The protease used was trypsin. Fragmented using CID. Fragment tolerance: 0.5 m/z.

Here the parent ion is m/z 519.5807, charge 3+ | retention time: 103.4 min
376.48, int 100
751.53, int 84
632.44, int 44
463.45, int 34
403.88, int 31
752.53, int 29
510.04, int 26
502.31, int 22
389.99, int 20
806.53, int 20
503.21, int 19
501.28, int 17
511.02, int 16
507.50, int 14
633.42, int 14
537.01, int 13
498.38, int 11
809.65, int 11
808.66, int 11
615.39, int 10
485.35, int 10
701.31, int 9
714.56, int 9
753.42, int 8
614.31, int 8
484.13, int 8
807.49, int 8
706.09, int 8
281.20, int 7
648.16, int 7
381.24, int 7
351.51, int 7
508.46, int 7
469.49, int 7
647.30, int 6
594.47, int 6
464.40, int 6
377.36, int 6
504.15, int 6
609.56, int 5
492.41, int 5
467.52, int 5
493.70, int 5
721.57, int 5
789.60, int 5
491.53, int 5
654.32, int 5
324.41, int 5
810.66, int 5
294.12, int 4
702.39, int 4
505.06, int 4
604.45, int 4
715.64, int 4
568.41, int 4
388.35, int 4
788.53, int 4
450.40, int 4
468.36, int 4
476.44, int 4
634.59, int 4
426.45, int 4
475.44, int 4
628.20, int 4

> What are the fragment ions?
376.48 (y7(2+)), 751.53 (y7), 632.44 (b6), 463.45 (y8(2+)), 403.88 (b7(2+)), 752.53 (y7 isotope), 806.53 (b7), 507.50 (y5), 633.42 (b6 isotope), 537.01 (y9(2+)), 615.39 (b6-NH3), 485.35 (b5), 701.31 (y12(2+)), 807.49 (b7 isotope), 594.47 (y10(2+)), 450.40 (y4)

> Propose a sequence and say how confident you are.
{"VGVNDFC[+71.0371]PM[+15.9949]GFGVK": "highly likely"}

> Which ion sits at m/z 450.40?
Assignment for m/z 450.40: y4, i.e. the last 4 residues (FGVK), charge 1+.

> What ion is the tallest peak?
m/z 376.48 is labelled y7(2+), which refers to the last 7 residues (PMGFGVK), charge 2+.

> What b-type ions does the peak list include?
b5, b6 and b7.